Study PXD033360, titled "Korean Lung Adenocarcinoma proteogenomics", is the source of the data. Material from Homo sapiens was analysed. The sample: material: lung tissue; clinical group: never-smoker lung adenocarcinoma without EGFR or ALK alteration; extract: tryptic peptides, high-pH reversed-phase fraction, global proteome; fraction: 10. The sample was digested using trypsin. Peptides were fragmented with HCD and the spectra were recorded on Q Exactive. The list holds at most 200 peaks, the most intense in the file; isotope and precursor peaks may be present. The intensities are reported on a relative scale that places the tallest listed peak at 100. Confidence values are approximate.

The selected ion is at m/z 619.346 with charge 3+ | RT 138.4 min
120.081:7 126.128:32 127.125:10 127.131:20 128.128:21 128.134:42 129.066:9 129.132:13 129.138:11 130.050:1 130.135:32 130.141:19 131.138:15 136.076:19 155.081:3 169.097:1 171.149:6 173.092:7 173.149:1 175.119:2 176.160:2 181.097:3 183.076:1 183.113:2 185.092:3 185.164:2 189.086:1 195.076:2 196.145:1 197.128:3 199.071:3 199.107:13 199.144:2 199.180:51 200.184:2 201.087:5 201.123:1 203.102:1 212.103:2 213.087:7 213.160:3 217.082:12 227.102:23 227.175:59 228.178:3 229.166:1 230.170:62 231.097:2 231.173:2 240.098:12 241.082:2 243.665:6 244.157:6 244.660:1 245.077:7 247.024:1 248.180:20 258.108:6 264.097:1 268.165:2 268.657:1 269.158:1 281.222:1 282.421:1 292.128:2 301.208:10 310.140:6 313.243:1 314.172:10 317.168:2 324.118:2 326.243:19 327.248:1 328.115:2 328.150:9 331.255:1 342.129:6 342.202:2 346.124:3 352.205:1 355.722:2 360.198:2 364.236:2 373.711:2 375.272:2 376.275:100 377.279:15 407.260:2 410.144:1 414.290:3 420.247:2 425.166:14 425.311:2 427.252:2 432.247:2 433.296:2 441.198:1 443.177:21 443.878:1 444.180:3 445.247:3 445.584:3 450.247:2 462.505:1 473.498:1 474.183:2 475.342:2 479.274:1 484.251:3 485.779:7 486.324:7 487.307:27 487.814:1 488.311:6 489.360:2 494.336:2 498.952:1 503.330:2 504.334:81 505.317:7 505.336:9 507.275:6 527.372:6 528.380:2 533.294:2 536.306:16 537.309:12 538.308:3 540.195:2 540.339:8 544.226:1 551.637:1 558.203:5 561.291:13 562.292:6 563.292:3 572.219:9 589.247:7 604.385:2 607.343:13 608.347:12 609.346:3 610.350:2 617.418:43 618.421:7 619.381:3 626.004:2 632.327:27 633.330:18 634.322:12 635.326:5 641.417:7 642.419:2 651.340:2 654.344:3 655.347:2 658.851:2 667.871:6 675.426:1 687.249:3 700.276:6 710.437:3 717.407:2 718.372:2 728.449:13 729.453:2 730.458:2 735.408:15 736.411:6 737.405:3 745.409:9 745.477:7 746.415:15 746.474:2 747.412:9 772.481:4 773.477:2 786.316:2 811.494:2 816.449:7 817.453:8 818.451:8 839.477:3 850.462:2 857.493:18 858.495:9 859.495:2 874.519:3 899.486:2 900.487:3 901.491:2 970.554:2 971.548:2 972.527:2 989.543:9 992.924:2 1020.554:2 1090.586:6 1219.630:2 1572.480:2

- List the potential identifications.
  LLVVDPETDEQLQK[+229.1629]
Match confidence: high

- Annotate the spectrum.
  376.28: y1+
504.33: y2+
230.17: whole tag
227.18: b2+
199.18: a2+
617.42: y3+
128.13: tag reporter
130.14: tag reporter
126.13: tag reporter
487.31: y2-NH3+
227.10: internal PE
128.13: tag reporter
443.18: internal DPET
127.13: tag reporter
130.14: tag reporter
326.24: b3+
857.49: y5-NH3+
131.14: tag reporter
377.28: y1+ M+1
199.11: internal PE-CO
129.13: tag reporter
728.45: y4-NH3+
240.10: internal EQ-H2O
217.08: internal TD
129.14: tag reporter
314.17: internal VVD
127.13: tag reporter
858.50: y5-NH3+ M+1
328.15: internal PET
989.54: y6+
572.22: internal PETDE
505.34: y2+ M+1
540.34: b5+
618.42: y3+ M+1
745.48: y4+
486.32: y2-H2O+
213.09: internal DP
245.08: internal DE
171.15: internal VV-CO
1090.59: y7+
342.13: internal DPE
258.11: internal EQ
244.16: y2-NH3++
310.14: internal PET-H2O
700.28: internal PETDEQ
488.31: y2-NH3+ M+1
213.16: internal LV
185.09: internal DP-CO
228.18: b2+ M+1
346.12: internal ETD
199.07: internal TD-H2O
444.18: internal DPET M+1
874.52: y5+
972.53: y6-NH3+
231.10: internal ET
425.31: b4+
729.45: y4-NH3+ M+1
1219.63: y8+
185.16: internal LV-CO
324.12: internal DPE-H2O
859.50: y5-NH3+ M+2
730.46: y4-NH3+ M+2
746.47: y4+ M+1
231.17: whole tag M+1
427.25: internal LVVD
474.18: internal TDEQ
328.12: internal ETD-H2O
200.18: a2+ M+1
658.85: y9++
199.14: internal VV
327.25: b3+ M+1
441.20: internal VDPE
189.09: internal TD-CO
203.10: internal ET-CO
244.66: y2-NH3++ M+1

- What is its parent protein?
  Na(+)/H(+) exchange regulatory cofactor NHE-RF1 (NHERF1, O14745), residues 88 to 101.